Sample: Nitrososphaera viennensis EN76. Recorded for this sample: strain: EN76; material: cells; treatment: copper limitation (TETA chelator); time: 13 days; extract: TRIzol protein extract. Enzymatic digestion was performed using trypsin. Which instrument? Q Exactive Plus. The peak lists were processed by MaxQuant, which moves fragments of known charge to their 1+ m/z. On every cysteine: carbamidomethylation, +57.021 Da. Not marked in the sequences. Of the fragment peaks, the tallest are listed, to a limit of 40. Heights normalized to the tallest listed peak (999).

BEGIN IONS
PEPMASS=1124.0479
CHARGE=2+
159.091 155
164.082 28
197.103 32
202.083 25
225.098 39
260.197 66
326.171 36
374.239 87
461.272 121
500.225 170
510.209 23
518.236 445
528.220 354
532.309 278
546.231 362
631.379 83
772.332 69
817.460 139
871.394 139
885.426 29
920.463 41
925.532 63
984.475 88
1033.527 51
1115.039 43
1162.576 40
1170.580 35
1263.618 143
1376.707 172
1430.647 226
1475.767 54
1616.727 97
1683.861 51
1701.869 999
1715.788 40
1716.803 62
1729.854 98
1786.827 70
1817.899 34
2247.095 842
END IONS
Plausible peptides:
#1 ASYSHPEVLTETDWVASNLK (confidence 99%)
Matched intensity: 91%
Cleavages seen: 12 of 19
Protein: Sulfurtransferase (NVIE_000340, A0A060HM05)
Location: 25-44
Precursor neutral mass: 2246.081 Da
Peptide ends: one end was not made by the enzyme
Residues whose order the peaks leave open: A1-H5, P6-E7, T12-D13, L19-K20
Fragment matches: y15+ at 1701.869 | p+ at 2247.095 | a5+ at 518.236 | b5+ at 546.231 | b5-H2O+ at 528.220 | y5+ at 532.309 | b13+ at 1430.647 | y12+ at 1376.707 | imm(W) at 159.091 | y11+ at 1263.618 | y7+ at 817.460 | b8+ at 871.394 | y4+ at 461.272 | b14+ at 1616.727 | b9+ at 984.475 | y3+ at 374.239 | y6+ at 631.379 | b16+ at 1786.827 | b7+ at 772.332 | y2+ at 260.197 | b15+ isotope at 1716.803 | y13+ at 1475.767 | y15-H2O+ at 1683.861 | y9+ at 1033.527 | p-H2O++ at 1115.039 | b15+ at 1715.788 | y10+ at 1162.576 | int(SH) at 225.098 | int(PEV) at 326.171 | int(SH-CO) at 197.103 | int(SN) at 202.083